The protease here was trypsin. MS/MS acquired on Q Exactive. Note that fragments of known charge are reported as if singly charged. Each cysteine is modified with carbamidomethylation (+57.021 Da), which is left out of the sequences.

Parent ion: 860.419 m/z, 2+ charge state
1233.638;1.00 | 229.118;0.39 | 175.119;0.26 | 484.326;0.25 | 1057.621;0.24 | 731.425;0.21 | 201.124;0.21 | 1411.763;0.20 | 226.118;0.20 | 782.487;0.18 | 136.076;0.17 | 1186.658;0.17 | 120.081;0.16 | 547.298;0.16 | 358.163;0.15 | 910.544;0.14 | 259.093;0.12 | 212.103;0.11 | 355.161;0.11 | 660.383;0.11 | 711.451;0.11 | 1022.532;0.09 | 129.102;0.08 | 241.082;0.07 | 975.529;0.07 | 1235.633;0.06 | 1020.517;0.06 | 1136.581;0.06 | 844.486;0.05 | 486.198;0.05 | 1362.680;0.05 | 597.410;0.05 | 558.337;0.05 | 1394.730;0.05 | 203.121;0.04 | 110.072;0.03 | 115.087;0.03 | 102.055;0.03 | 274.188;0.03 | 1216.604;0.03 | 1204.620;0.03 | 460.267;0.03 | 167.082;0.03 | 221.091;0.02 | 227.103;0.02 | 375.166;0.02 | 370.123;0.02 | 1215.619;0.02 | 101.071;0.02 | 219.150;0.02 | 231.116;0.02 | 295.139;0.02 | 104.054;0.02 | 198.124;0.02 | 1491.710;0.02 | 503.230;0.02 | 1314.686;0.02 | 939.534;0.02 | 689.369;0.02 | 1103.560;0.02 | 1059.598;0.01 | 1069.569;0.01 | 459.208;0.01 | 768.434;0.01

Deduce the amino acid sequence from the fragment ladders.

The precursor ion (m/z 860.419, charge 2+) has a neutral mass of 1718.823 Da.

Beginning at water plus a proton (19.018), read the y ions from the C-terminus:
y1 175.119: +156.101 = R
y2 274.188: +99.069 = V
y3 460.267: +186.079 = W
y4 547.298: +87.031 = S
y5 660.383: +113.085 = L/I
y6 731.425: +71.042 = A
y8 1022.532: +291.107 = a gap, perhaps Q + Y
y9 1136.581: +114.049 = N
y10 1233.638: +97.057 = P
y11 1362.680: +129.042 = E
y12 1491.710: +129.030 = E
From the last y ion up to MH+: 228.12 = a gap, perhaps D + L/I, or E + V

b ladder from the N-terminus, baseline proton = 1.007:
b2 229.118: +228.111 = a gap, perhaps D + L/I, or E + V, or M + P
b3 358.163: +129.045 = E

These singly charged ions give only part of the sequence: (228.111 Da)EEPN(291.107 Da)ALSWVR. Mass does not tell L from I, so L stands for either.

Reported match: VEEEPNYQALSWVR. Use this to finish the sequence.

228.111 = VE (calculated 228.111)
291.107 = YQ (calculated 291.122)
Peptide mass: 1718.826 Da (calculated).

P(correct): 0.99
Fragment matches: [(175.119, "y1"), (274.188, "y2"), (460.267, "y3"), (547.298, "y4"), (660.383, "y5"), (731.425, "y6"), (1022.532, "y8"), (1136.581, "y9"), (1233.638, "y10"), (1362.680, "y11"), (1491.710, "y12"), (229.118, "b2"), (358.163, "b3"), (1215.619, "y10-H2O"), (1216.604, "y10-NH3"), (201.124, "a2"), (212.103, "int PN"), (227.103, "int EP"), (241.082, "int EE-H2O"), (259.093, "int EE"), (375.166, "int PNY"), (101.071, "immonium Q"), (102.055, "immonium E"), (136.076, "immonium Y")]